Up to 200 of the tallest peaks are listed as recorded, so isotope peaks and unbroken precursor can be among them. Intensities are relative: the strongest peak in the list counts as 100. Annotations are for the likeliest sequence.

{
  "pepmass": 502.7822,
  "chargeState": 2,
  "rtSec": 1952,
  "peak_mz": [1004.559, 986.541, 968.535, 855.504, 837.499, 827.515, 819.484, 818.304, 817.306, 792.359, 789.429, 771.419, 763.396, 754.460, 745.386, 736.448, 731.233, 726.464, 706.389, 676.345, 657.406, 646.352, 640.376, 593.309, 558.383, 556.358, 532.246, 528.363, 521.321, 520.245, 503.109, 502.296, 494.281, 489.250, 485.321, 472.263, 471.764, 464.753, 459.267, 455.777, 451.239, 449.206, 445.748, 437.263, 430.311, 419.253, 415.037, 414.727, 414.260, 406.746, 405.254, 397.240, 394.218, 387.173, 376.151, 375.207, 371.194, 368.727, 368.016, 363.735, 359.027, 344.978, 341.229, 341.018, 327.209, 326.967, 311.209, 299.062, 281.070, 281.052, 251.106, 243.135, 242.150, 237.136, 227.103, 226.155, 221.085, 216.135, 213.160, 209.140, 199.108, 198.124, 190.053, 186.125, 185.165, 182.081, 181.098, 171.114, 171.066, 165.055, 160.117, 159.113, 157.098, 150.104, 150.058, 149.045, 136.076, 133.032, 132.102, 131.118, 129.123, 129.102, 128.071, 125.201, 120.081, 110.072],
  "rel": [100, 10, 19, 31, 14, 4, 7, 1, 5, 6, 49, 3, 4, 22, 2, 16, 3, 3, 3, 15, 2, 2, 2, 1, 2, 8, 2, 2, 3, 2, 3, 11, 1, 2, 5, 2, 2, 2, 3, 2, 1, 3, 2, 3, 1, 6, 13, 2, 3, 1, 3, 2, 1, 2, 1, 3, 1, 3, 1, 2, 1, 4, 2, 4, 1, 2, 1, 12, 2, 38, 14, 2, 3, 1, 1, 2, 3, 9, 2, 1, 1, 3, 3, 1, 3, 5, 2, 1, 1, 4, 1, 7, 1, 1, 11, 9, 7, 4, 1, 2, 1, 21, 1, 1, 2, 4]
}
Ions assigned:
m/z 150.058: y1 +M
m/z 251.106: y2 +T
m/z 449.206: y4 +PT
m/z 520.245: y5 +A
m/z 676.345: y6 +R
m/z 789.429: y7 +I
m/z 459.267: y8^2+ +K
m/z 216.135: b2 +SK
m/z 485.321: b4 +IR
m/z 556.358: b5 +A
m/z 327.209: b6^2+ +P
m/z 754.460: b7 +T
m/z 855.504: b8 +T
m/z 771.419: y7-H2O
m/z 198.124: b2-H2O
m/z 199.108: b2-NH3
m/z 311.209: b3-H2O
m/z 736.448: b7-H2O
m/z 368.727: b7-H2O^2+
m/z 837.499: b8-H2O
m/z 419.253: b8-H2O^2+
m/z 528.363: a5
m/z 726.464: a7
m/z 827.515: a8
m/z 1004.559: parent
m/z 341.229: int. IRA
m/z 371.194: int. APTT
Proposed peptides:
#1 SKIRAPTTM 99%
Chemical formula: C42H77N13O13S | Calculated monoisotopic mass: 1003.5485 Da | Explained intensity: 52% | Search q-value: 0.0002 | From protein: Signal recognition particle receptor subunit alpha (SRPRA, P08240) | Protein positions: 128-136 | Organism: Homo sapiens | Measured neutral mass: 1003.550 Da

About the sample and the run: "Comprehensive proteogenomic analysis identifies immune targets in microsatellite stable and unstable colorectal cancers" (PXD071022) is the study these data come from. Sample source (organism): Homo sapiens. Protease: none. The measurements were made on Orbitrap Ascend.